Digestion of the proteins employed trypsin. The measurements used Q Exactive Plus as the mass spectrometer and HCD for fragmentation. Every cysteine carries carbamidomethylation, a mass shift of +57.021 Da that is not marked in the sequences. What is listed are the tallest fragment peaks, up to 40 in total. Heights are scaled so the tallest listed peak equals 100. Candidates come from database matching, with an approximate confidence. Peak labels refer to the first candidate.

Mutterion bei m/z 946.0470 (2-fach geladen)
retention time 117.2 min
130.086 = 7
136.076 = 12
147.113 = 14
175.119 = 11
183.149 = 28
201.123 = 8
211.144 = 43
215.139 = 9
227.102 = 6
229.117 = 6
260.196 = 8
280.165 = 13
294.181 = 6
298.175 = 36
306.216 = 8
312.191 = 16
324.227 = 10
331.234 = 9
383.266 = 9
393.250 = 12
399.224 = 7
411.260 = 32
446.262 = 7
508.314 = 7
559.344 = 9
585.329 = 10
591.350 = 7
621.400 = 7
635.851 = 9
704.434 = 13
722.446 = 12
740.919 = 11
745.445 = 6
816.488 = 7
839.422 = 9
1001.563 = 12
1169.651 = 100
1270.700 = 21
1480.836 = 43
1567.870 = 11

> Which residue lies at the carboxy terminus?
The residue is lysine (K).

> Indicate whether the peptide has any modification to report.
None.

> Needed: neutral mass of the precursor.
It is 1890.079 Da, since (m/z − 1.00728) × 2 gives that value.

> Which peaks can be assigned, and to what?
147.113 (y1) | 260.196 (y2) | 331.234 (y3) | 446.262 (y4) | 559.344 (y5) | 745.445 (y7) | 816.488 (y8) | 1001.563 (y10) | 1169.651 (y12) | 585.329 (y12^2+) | 1270.700 (y13) | 635.851 (y13^2+) | 1480.836 (y15) | 740.919 (y15^2+) | 1567.870 (y16) | 211.144 (b2) | 324.227 (b3) | 411.260 (b4) | 508.314 (b5) | 621.400 (b6) | 722.446 (b7) | 130.086 (y1-NH3) | 306.216 (b3-H2O) | 393.250 (b4-H2O) | 704.434 (b7-H2O) | 183.149 (a2) | 383.266 (a4) | 201.123 (internal LS) | 215.139 (internal LT) | 229.117 (internal LD) | 280.165 (internal PLS-H2O) | 294.181 (internal PLT-H2O) | 298.175 (internal PLS) | 312.191 (internal PLT) | 399.224 (internal SPLT)

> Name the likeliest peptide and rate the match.
1. LPLSPLTPAGQASVLDALK - 0.99

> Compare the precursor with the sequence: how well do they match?
m/z (calc) = 946.0486; error = -1.7 ppm.

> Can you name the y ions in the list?
y1, y2, y3, y4, y5, y7, y8, y10, y12, y13, y15 and y16.

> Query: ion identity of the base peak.
What appears at m/z 1169.651 is y12, namely the last 12 residues (PAGQASVLDALK), charge 1+.

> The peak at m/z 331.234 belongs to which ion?
Assignment for m/z 331.234: y3, i.e. the last 3 residues (ALK), charge 1+.